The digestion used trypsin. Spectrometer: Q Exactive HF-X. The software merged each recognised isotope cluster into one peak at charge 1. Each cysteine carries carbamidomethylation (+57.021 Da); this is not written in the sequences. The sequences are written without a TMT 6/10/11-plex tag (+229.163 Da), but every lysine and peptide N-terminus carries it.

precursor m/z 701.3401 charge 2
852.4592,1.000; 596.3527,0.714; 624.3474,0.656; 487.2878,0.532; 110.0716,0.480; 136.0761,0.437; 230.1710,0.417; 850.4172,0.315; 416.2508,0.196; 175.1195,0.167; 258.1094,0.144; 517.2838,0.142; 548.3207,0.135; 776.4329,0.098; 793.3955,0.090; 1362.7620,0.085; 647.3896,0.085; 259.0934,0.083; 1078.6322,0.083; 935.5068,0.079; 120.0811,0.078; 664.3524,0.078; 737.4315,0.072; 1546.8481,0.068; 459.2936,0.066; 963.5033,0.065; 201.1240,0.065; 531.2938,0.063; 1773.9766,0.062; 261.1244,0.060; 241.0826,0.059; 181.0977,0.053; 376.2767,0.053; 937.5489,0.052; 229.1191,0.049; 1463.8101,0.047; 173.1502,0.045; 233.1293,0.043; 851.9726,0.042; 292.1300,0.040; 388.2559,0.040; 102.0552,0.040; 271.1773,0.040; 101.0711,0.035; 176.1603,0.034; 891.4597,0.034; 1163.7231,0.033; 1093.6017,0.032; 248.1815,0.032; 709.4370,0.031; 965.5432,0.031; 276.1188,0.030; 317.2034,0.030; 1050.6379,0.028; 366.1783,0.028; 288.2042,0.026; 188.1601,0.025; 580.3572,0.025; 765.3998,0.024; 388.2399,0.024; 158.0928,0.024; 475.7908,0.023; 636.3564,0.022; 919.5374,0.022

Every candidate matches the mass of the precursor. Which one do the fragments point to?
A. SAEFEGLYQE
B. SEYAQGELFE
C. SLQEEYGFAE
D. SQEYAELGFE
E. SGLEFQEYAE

The answer is A, SAEFEGLYQE. Matched b and y ions per candidate: 8 for A, 1 for B, 1 for C, 1 for D and 2 for E.

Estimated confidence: 0.99
Matched peaks: 101.0711 (Q immonium); 102.0552 (E immonium); 120.0811 (F immonium); 136.0761 (Y immonium); 230.1710 (tag ion); 258.1094 (y2-H2O); 259.0934 (y2-NH3); 276.1188 (y2); 317.2034 (b1); 388.2399 (b2); 517.2838 (b3); 636.3564 (a4); 664.3524 (b4); 765.3998 (a5); 793.3955 (b5); 850.4172 (b6); 935.5068 (a7); 963.5033 (b7)